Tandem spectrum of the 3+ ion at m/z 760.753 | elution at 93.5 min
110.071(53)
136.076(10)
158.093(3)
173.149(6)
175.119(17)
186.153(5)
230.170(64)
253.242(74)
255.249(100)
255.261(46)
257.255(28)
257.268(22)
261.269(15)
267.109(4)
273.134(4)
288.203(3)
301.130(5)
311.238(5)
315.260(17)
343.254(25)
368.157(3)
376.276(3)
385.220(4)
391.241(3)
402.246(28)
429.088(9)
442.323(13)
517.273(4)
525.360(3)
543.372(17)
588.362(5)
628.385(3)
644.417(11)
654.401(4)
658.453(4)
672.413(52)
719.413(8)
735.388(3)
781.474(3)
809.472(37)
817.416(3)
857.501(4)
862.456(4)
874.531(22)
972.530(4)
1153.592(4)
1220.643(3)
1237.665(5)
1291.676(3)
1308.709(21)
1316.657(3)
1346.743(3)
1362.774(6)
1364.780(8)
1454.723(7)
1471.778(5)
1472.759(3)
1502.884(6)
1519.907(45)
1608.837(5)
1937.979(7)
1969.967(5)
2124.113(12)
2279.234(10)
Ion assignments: 175.119 (y(1)+ +R); 288.203 (y(2)+ +I); 402.246 (y(3)+ +N); 517.273 (y(4)+ +D); 874.531 (y(5)+ +K[+229.1629]); 1237.665 (y(8)+ +TFD); 1308.709 (y(9)+ +A); 1471.778 (y(10)+ +Y); 1608.837 (y(11)+ +H); 1937.979 (y(14)+ +VTE); 343.254 (b(1)+ +[+229.1629]-I); 442.323 (b(2)+ +V); 543.372 (b(3)+ +T); 672.413 (b(4)+ +E); 809.472 (b(5)+ +H); 972.530 (b(6)+ +Y); 158.093 (y(1)-NH3+); 385.220 (y(3)-NH3+); 857.501 (y(5)-NH3+); 1220.643 (y(8)-NH3+); 525.360 (b(3)-H2O+); 654.401 (b(4)-H2O+); 315.260 (a(1)+); 644.417 (a(4)+); 781.474 (a(5)+); 267.109 (EH internal); 273.134 (HY-CO internal); 301.130 (HY internal); 368.157 (TEH internal); 735.388 (FDK[+229.1629]D internal); 110.071 (immonium H); 136.076 (immonium Y); 230.170 (tag ion)
Best match: [+229.1629]-IVTEHYATFDK[+229.1629]DNIR
Chance of being right: 0.99
Other possibilities: none
Bond coverage: 12 of 14
Protein's organism: Cyprinodon variegatus

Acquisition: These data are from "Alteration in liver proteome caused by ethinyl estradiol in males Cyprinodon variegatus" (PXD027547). The sample was sourced from Cyprinodon variegatus. Experimental condition: run type: fraction series; material: liver; sex: male; TMT mix: 5 ethinyl estradiol 100 ng/L pools and 5 solvent control (DMSO) pools; time: 7 days exposure. Digestion protease: trypsin. Spectra from LTQ Orbitrap Elite.